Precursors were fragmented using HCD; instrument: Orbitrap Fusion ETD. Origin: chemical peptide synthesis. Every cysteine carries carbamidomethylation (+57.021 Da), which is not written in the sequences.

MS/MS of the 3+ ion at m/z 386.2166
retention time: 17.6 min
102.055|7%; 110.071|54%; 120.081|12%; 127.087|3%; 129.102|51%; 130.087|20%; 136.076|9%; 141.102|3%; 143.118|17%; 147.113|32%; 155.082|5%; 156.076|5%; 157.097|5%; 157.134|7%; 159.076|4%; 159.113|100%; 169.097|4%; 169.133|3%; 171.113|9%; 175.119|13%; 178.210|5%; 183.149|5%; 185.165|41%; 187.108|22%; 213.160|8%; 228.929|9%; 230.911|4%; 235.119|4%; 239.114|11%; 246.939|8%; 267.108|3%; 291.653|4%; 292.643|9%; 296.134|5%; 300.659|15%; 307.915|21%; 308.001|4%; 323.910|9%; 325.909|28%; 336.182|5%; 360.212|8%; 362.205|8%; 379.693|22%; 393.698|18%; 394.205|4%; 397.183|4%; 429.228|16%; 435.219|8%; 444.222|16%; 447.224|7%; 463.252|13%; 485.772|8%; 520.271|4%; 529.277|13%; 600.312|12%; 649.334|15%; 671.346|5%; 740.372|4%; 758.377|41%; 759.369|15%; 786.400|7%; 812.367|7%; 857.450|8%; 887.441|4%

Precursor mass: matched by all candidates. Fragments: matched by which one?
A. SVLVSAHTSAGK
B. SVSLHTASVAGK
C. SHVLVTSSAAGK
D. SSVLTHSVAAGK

The answer is A. Looking at matched b and y ions, we get 13 for A, 3 for B, 2 for C and 1 for D.

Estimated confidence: 99%
Fragment assignments:
147.113: y1 +K
362.205: y4 +SAG
463.252: y5 +T
600.312: y6 +H
300.659: y6(2+)
671.346: y7 +A
336.182: y7(2+)
758.377: y8 +S
379.693: y8(2+)
857.450: y9 +V
429.228: y9(2+)
485.772: y10(2+) +L
187.108: b2 +SV
129.102: y1-H2O
130.087: y1-NH3
291.653: y6-H2O(2+)
740.372: y8-H2O
169.097: b2-H2O
159.113: a2
159.076: int. SA
185.165: int. VL-CO
213.160: int. VL
239.114: int. HT
296.134: int. SAH
397.183: int. SAHT
110.071: immonium H
759.369: y8 13C